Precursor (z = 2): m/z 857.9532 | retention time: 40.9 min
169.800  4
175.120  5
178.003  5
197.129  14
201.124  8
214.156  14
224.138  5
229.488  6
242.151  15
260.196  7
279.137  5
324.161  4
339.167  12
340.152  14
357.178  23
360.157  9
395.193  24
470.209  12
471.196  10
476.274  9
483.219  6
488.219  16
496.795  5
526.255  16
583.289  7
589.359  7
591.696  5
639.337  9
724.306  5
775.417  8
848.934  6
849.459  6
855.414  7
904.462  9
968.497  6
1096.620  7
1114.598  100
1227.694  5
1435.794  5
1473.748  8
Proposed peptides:
- QLDMLPLEADISEIK - 0.99
Modifications: none
Formula: C75H127N17O26S
Calculated mass: 1713.8859 Da
Precursor error: +3.5 ppm
Bond coverage: 9 of 14
Fragment annotation:
ion	m/z
y2	260.196
y4	476.274
y5	589.359
y7	775.417
y8	904.462
y10	1114.598
y11	1227.694
y13	1473.748
b2	242.151
b3	357.178
b4	488.219
b2-H2O	224.138
b3-H2O	339.167
b3-NH3	340.152
b4-H2O	470.209
b4-NH3	471.196
b5-H2O	583.289
a2	214.156
prec-H2O²⁺	848.934
internal IS	201.124
internal LDM	360.157
internal PLEAD	526.255
internal PLEADI	639.337

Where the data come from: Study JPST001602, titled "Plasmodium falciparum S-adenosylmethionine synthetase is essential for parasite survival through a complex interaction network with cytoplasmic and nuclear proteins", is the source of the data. The protein sample was treated with trypsin for digestion. Fragmentation by HCD.